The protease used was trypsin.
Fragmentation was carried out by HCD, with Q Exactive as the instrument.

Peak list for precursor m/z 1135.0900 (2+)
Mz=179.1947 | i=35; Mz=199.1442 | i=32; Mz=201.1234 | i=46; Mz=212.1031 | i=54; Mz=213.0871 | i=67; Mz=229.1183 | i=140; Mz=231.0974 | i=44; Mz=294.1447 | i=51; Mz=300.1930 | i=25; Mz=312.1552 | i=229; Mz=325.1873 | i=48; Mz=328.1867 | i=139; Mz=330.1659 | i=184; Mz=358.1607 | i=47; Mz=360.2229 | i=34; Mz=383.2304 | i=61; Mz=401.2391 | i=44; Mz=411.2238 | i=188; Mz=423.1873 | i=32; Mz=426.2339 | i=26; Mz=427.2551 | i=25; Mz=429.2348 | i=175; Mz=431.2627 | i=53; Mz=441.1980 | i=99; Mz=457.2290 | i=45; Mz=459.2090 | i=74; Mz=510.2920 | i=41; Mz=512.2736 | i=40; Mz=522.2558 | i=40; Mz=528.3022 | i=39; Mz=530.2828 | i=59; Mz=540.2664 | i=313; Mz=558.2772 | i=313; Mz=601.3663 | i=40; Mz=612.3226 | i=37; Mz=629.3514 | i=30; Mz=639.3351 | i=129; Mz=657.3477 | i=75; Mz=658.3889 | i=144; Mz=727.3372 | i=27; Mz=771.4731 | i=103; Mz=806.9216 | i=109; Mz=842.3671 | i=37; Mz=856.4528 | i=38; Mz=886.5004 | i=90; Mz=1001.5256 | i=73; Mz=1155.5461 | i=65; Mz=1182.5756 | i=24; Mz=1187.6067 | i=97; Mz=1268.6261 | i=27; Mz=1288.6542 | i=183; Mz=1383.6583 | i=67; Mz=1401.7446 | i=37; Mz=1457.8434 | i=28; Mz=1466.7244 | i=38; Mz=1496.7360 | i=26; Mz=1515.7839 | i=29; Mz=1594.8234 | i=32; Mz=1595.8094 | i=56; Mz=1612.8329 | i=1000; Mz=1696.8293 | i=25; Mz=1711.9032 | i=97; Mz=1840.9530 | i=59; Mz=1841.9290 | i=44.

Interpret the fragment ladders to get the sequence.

From precursor m/z 1135.0900 and charge 2+, the neutral mass comes to 2268.165 Da.

From a start of water plus a proton (19.018), the y ions read from the C-terminal end:
y(n) 360.2229: +341.2051 = an unassigned stretch
y(n) 431.2627: +71.0398 = A
y(n) 601.3663: +170.1036 = a gap that fits A + V, or G + L/I (order open)
y(n) 658.3889: +57.0226 = G
y(n) 771.4731: +113.0842 = L/I
y(n) 886.5004: +115.0273 = D
y(n) 1001.5256: +115.0252 = D
y(n) 1187.6067: +186.0811 = W
y(n) 1288.6542: +101.0475 = T
y(n) 1401.7446: +113.0904 = L/I
y(n) 1515.7839: +114.0393 = N
y(n) 1612.8329: +97.0490 = P
y(n) 1711.9032: +99.0703 = V
y(n) 1840.9530: +129.0498 = E
What is left from the last y ion to MH+: 428.22 = an unassigned stretch

b series, read from the N-terminus, beginning at a proton (1.007):
b2 231.0974: +230.0901 = a gap that fits E + T, or M + V (order open)
b3 330.1659: +99.0685 = V
b4 429.2348: +99.0689 = V
b5 558.2772: +129.0424 = E
b6 657.3477: +99.0705 = V

Combined: {230.0901}VVEVPNLTWDDLG{170.1036}A{341.2051}. These steps give only the mass of each gap. L = Leu or Ile.

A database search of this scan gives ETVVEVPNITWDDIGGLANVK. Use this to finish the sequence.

230.0901 Da is ET, whose residues add up to 230.090.
170.1036 Da is GL, whose residues add up to 170.106.
341.2051 Da is NVK, whose residues add up to 341.206.
The whole peptide comes to 2268.164 Da, against 2268.165 measured.

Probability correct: 99%
Annotation: y3 (360.2229), y4 (431.2627), y6 (601.3663), y7 (658.3889), y8 (771.4731), y9 (886.5004), y10 (1001.5256), y11 (1187.6067), y12 (1288.6542), y13 (1401.7446), y14 (1515.7839), y15 (1612.8329), y15^2 (806.9216), y16 (1711.9032), y16^2 (856.4528), y17 (1840.9530), b2 (231.0974), b3 (330.1659), b4 (429.2348), b5 (558.2772), b6 (657.3477), y15-H2O (1594.8234), y15-NH3 (1595.8094), b2-H2O (213.0871), b3-H2O (312.1552), b4-H2O (411.2238), b5-H2O (540.2664), b6-H2O (639.3351), a4 (401.2391), a5 (530.2828), a6 (629.3514), int(VV) (199.1442), int(TV) (201.1234), int(PN) (212.1031), int(VE) (229.1183), int(TVV) (300.1930), int(PNI) (325.1873), int(VVE) (328.1867), int(PNIT) (426.2339), int(VVEV) (427.2551), int(PNITWD) (727.3372)